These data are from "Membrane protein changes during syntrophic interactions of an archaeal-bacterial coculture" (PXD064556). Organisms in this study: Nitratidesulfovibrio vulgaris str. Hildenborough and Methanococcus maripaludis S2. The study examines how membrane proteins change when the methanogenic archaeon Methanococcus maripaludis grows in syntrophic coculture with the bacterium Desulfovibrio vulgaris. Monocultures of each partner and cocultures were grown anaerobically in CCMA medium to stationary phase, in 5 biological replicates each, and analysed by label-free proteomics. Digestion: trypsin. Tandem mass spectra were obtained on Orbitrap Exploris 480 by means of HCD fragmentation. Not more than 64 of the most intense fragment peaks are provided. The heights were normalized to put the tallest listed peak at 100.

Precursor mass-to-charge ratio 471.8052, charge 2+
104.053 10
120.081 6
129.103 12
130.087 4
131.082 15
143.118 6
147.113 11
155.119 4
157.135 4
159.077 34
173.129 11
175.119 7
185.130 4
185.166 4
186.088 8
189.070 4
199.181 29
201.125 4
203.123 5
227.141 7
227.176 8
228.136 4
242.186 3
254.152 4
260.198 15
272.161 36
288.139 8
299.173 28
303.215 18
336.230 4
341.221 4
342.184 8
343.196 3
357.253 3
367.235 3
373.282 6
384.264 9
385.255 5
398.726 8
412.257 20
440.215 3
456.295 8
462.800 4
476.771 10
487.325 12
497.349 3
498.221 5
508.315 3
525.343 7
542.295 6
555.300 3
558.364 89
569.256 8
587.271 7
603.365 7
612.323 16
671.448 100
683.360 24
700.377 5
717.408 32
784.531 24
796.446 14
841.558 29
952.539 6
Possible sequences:
#1 TGLIANILK (very high)
Formula: C43H79N11O12
Theoretical neutral mass: 941.5910 Da
Precursor error: +5.2 ppm
Share of listed intensity explained: 63%
Cleavages seen: 8 of 8
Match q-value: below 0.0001
Protein's organism: Methanococcus maripaludis
Neutral mass: 941.596 Da
Residues the ladder does not order: none
Fragment assignments:
| m/z | ion |
|---|---|
| 147.113 | y1 |
| 260.198 | y2 |
| 373.282 | y3 |
| 487.325 | y4 |
| 558.364 | y5 |
| 671.448 | y6 |
| 336.230 | y6++ |
| 784.531 | y7 |
| 841.558 | y8 |
| 159.077 | b2 |
| 272.161 | b3 |
| 129.103 | y1-H2O |
| 130.087 | y1-NH3 |
| 242.186 | y2-H2O |
| 254.152 | b3-H2O |
| 367.235 | b4-H2O |
| 131.082 | a2 |
| 462.800 | precursor-H2O++ |
| 157.135 | IA-CO internal |
| 185.130 | IA internal |
| 186.088 | AN internal |
| 199.181 | LI-CO internal |
| 227.176 | LI internal |
| 228.136 | NI internal |
| 299.173 | IAN internal |
| 341.221 | NIL internal |
| 412.257 | LIAN internal |
Apparently also in the isolation window: TVEDAAIVMGVIAGHDKR, 4+, precursor 471.26. Ions: y1 175.119, b2 201.125, y2 303.215, y4 555.300, b6 587.271, y5 612.323, y6 683.360, y7 796.446, y9 952.539